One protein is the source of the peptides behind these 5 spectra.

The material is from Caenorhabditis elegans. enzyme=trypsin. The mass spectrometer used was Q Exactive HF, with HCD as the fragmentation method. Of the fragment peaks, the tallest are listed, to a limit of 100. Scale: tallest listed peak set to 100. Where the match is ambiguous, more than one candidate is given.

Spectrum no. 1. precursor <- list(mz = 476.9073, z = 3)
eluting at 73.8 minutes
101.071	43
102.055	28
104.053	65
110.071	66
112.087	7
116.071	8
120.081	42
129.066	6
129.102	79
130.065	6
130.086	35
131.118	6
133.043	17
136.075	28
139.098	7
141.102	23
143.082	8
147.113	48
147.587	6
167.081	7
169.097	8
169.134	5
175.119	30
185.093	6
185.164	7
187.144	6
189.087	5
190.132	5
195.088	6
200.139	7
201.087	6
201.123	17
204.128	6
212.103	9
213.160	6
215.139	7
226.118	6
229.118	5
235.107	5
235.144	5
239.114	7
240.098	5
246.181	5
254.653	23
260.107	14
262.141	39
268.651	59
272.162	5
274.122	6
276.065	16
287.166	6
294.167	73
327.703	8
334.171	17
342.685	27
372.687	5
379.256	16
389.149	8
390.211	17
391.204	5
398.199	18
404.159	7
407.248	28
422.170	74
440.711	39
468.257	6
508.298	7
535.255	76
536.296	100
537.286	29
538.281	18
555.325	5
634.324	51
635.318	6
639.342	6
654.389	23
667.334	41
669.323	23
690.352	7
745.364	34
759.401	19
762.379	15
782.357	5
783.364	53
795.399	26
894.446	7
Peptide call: RHIEMQVLC(+57.02)DK
Match probability: 0.99
Fragment annotation: {"536.296": "b4", "129.102": "y1-H2O", "535.255": "y4", "422.170": "y3", "294.167": "b2", "110.071": "immonium H", "104.053": "immonium M", "268.651": "b4(2+)", "634.324": "y5", "147.113": "y1", "101.071": "immonium Q", "667.334": "b5", "262.141": "y2", "130.086": "y1-NH3", "102.055": "immonium E", "407.248": "b3", "795.399": "b6", "398.199": "b6(2+)", "133.043": "immonium C(cam)", "334.171": "b5(2+)", "276.065": "internal-C(+57.02)D", "379.256": "a3", "762.379": "y6", "260.107": "internal-MQ", "389.149": "internal-EMQ", "185.164": "internal-VL-CO", "508.298": "a4", "404.159": "y3-H2O", "112.087": "immonium R-NH3", "274.122": "internal-LC(+57.02)", "147.587": "b2(2+)", "639.342": "a5", "213.160": "internal-VL", "204.128": "b3(2+)", "372.687": "y6-H2O(2+)"}

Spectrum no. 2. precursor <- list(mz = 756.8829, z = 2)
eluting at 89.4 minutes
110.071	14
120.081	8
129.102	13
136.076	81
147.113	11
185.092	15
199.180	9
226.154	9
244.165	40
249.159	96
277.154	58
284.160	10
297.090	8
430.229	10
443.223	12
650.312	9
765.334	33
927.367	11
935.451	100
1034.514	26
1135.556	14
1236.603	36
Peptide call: IYTTVGIDYNEPK
Match probability: 0.99
Fragment annotation: {"935.451": "y8", "249.159": "a2", "136.076": "immonium Y", "277.154": "b2", "244.165": "y2", "1236.603": "y11", "765.334": "y6", "1034.514": "y9", "1135.556": "y10", "129.102": "y1-H2O", "147.113": "y1", "650.312": "y5", "226.154": "y2-H2O"}

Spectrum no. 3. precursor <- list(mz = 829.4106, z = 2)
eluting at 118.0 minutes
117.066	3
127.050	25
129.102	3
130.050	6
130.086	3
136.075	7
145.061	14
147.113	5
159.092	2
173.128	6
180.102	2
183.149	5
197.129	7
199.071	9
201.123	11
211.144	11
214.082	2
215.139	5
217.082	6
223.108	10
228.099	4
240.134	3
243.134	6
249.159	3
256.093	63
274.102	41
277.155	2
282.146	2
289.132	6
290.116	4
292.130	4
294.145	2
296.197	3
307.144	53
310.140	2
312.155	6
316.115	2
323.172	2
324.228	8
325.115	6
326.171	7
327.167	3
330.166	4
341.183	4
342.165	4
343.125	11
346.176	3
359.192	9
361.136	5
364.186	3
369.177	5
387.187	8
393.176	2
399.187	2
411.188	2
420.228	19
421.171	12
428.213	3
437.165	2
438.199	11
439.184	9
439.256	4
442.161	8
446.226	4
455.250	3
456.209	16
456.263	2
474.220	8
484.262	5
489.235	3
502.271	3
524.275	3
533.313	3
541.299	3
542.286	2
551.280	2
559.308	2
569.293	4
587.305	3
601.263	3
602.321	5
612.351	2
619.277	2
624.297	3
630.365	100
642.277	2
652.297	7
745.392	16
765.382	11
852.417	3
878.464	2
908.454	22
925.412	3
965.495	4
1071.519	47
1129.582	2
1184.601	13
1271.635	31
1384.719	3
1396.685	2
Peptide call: GSEISIYYDPLIC(+57.02)K
Match probability: 0.99
Fragment annotation: {"630.365": "y5", "256.093": "b3-H2O", "307.144": "y2", "1071.519": "y8", "274.102": "b3", "1271.635": "y10", "127.050": "b2-H2O", "908.454": "y7", "420.228": "y3", "456.209": "b5-H2O", "745.392": "y6", "145.061": "b2", "1184.601": "y9", "211.144": "internal-PL", "201.123": "internal-IS", "199.071": "internal-SE-H2O", "359.192": "a4", "387.187": "b4", "474.220": "b5", "442.161": "internal-YYD", "324.228": "internal-PLI", "326.171": "internal-DPL", "136.075": "immonium Y", "243.134": "internal-EI", "312.155": "internal-SEI-H2O", "217.082": "internal-SE", "289.132": "y2-H2O", "173.128": "internal-IS-CO", "183.149": "internal-PL-CO", "215.139": "internal-EI-CO", "484.262": "internal-PLIC(+57.02)", "147.113": "y1", "369.177": "b4-H2O", "569.293": "b6-H2O", "439.256": "internal-DPLI", "330.166": "internal-SEI", "446.226": "a5", "290.116": "y2-NH3", "117.066": "a2", "364.186": "internal-SIY", "129.102": "y1-H2O", "1384.719": "y11", "489.235": "internal-YDPL", "533.313": "y4", "346.176": "internal-SIY-H2O", "130.086": "y1-NH3", "249.159": "internal-IY-CO", "587.305": "b6", "559.308": "a6", "277.155": "internal-IY"}

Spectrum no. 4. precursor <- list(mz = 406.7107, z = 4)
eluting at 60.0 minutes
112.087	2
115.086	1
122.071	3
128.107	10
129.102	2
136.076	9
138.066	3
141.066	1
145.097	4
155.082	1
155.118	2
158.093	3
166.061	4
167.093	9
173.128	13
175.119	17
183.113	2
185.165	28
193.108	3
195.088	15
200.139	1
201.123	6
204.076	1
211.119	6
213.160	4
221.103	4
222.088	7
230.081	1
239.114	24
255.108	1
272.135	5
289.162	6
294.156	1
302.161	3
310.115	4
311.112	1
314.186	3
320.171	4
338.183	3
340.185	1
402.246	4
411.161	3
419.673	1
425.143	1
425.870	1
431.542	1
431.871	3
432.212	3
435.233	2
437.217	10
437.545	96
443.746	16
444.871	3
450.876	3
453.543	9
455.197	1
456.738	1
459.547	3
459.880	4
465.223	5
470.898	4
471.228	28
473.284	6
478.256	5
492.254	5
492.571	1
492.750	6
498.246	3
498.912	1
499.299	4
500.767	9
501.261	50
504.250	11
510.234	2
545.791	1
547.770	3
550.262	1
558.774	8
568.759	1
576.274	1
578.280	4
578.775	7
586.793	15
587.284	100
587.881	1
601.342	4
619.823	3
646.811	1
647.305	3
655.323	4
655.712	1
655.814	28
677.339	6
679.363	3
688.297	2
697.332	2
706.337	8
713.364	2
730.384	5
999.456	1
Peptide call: LVTHGDN(+0.98)REQALNR
Match probability: 0.99
Fragment annotation: {"587.284": "y10(2+)", "437.545": "y11(3+)", "501.261": "y8(2+)", "185.165": "a2", "471.228": "y12(3+)", "655.814": "y11(2+)", "239.114": "internal-TH", "175.119": "y1", "443.746": "y7(2+)", "195.088": "internal-HG", "173.128": "internal-VT-CO", "504.250": "y13(3+)", "167.093": "internal-HG-CO", "558.774": "y9(2+)", "706.337": "y12(2+)", "578.775": "y10-NH3(2+)", "473.284": "y4", "492.750": "y8-NH3(2+)", "201.123": "internal-VT", "211.119": "internal-TH-CO", "289.162": "y2", "272.135": "y2-NH3", "492.254": "y8-H2O(2+)", "730.384": "y6", "578.280": "y10-H2O(2+)", "320.171": "internal-VTH-H2O", "402.246": "y3", "310.115": "internal-HGD", "221.103": "internal-TH-H2O", "601.342": "y5", "213.160": "b2", "647.305": "y11-NH3(2+)", "158.093": "y1-NH3", "338.183": "internal-VTH", "411.161": "internal-THGD", "435.233": "y7-NH3(2+)", "183.113": "internal-VT-H2O", "697.332": "y12-H2O(2+)", "713.364": "y6-NH3", "112.087": "immonium R-NH3", "646.811": "y11-H2O(2+)", "425.143": "internal-HGDN(+0.98)", "550.262": "y9-NH3(2+)", "576.274": "b10(2+)"}

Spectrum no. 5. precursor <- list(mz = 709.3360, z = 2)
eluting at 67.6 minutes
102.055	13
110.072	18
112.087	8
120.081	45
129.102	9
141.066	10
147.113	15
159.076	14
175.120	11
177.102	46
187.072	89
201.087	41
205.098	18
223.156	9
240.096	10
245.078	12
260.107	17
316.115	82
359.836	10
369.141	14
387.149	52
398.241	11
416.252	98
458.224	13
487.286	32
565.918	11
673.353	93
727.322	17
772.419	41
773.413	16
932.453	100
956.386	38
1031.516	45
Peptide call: ADEAVC(+57.02)VGEAPTAK
Match probability: 0.99
Fragment annotation: {"932.453": "y9", "416.252": "y4", "673.353": "y7", "187.072": "b2", "316.115": "b3", "387.149": "b4", "1031.516": "y10", "201.087": "internal-EA", "772.419": "y8", "487.286": "y5", "260.107": "internal-VC(+57.02)", "147.113": "y1", "369.141": "b4-H2O", "159.076": "a2", "102.055": "immonium E", "245.078": "internal-DE", "398.241": "y4-H2O", "129.102": "y1-H2O"}

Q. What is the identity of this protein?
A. Propionyl-CoA carboxylase alpha chain, mitochondrial (pcca-1, Q19842).

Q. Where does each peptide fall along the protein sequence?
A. IYTTVGIDYNEPK (36-48), ADEAVCVGEAPTAK (92-105), RHIEMQVLCDK (254-264), GSEISIYYDPLICK (424-437), LVTHGDNREQALNR (438-451).

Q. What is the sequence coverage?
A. Residue count: 66 covered of 724 total (9%).